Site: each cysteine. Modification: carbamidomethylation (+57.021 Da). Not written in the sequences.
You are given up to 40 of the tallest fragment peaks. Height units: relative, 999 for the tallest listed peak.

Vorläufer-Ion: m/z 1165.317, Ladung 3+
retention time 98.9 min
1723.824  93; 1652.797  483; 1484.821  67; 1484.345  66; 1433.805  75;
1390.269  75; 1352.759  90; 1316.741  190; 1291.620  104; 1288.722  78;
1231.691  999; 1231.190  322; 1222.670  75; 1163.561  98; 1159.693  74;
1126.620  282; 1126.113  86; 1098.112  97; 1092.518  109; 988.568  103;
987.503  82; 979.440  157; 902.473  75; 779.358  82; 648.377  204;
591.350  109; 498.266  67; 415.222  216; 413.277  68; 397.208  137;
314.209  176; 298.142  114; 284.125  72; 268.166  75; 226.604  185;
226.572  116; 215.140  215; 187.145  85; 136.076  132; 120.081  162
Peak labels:
m/z 1231.190: y25^2
m/z 415.222: b4
m/z 648.377: y6
m/z 314.209: int(VIT)
m/z 120.081: immonium F
m/z 397.208: b4-18
m/z 136.076: immonium Y
m/z 298.142: b3-18
m/z 591.350: y5
m/z 988.568: y10
m/z 1352.759: y14
m/z 1126.113: y23^2
m/z 902.473: b9-18
m/z 268.166: int(GLP)
m/z 1222.670: y25-17^2
Possible peptides: {"IDSVITSFGLPLGPFQLGDLAGHGIGLAVGPIYAK": "uncertain"}
Precursor neutral mass: 3492.929 Da

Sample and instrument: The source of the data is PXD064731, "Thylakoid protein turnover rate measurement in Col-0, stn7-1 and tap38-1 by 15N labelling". The sample originates from Arabidopsis thaliana. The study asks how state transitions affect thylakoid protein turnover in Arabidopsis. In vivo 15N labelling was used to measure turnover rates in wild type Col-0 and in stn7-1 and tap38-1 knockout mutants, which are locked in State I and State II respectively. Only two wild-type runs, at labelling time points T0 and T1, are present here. Conditions of this sample: strain: Col-0; genotype: wild type; treatment: 15N metabolic labelling. The protease used was trypsin. Instrument and fragmentation method: Orbitrap Exploris 240, HCD.